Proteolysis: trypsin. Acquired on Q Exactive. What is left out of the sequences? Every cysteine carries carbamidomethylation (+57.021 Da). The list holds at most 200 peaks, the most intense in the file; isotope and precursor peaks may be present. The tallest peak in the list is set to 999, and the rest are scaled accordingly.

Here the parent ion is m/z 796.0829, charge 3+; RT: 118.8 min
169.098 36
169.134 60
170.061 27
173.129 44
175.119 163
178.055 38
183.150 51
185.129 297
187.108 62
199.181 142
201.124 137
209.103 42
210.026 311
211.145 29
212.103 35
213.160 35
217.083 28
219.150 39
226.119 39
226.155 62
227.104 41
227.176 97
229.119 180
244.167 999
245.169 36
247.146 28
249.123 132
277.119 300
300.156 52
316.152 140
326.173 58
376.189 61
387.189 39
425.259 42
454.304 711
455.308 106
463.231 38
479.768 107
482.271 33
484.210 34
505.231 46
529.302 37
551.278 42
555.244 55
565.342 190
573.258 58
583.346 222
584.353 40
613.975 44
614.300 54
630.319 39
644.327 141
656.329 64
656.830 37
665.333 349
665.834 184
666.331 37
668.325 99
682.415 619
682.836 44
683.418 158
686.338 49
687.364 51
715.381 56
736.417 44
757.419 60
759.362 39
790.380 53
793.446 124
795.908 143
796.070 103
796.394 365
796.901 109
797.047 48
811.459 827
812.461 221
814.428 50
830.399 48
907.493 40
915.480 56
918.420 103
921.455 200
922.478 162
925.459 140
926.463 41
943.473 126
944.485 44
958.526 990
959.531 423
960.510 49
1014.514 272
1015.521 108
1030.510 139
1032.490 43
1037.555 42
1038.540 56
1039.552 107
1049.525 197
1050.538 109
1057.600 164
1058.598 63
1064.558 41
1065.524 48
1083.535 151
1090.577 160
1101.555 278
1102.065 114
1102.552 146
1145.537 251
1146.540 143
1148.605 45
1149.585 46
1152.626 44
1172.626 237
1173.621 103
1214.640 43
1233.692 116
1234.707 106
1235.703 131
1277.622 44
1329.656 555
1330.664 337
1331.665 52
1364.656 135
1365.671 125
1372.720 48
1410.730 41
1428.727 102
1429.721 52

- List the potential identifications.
  ALDDGTLKEASLDVFEVEPLPK
Confidence: 99%

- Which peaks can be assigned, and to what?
  y2 = 244.167; y8 = 958.526; y7 = 811.459; y4 = 454.304; y6 = 682.415; b13 = 1329.656; y8 isotope = 959.531; b13++ = 665.333; b13 isotope = 1330.664; int. FE = 277.119; b2 = 185.129; b11 = 1101.555; b10 = 1014.514; y10 = 1172.626; y5 = 583.346; y7 isotope = 812.461; y5-H2O = 565.342; b13++ isotope = 665.834; int. LD = 229.119; y9 = 1057.600; y6 isotope = 683.418; b11-H2O = 1083.535; b11 isotope = 1102.552; int. SLD = 316.152; b9-H2O = 925.459; int. SL = 201.124; int. FE-CO = 249.123; b9 = 943.473; y7-H2O = 793.446; b10 isotope = 1015.521; y8++ = 479.768; y4 isotope = 455.308; y10 isotope = 1173.621; b14 = 1428.727; b7-H2O = 668.325; b13-H2O++ = 656.329; y9 isotope = 1058.598; y2-H2O = 226.155; int. VFE = 376.189; b6 = 573.258; int. VEP = 326.173; a9 = 915.480; b6-H2O = 555.244; b3 = 300.156; b13 2nd isotope = 1331.665; b14 isotope = 1429.721; int. PL-CO = 183.150; b8 = 814.428; b7 = 686.338; y21-NH3++ = 1149.585; int. FEVE = 505.231; b9 isotope = 944.485; int. SL-CO = 173.129; b12 = 1214.640; b11++ = 551.278; b9-H2O isotope = 926.463; int. EP = 227.104; y5 isotope = 584.353; int. DGTL = 387.189; int. VF-CO = 219.150; y9++ = 529.302; b13++ 2nd isotope = 666.331; b13-H2O++ isotope = 656.830; y2 isotope = 245.169; int. PL = 211.145; int. VF = 247.146

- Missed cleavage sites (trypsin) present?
  The sequence shows 1: after K8.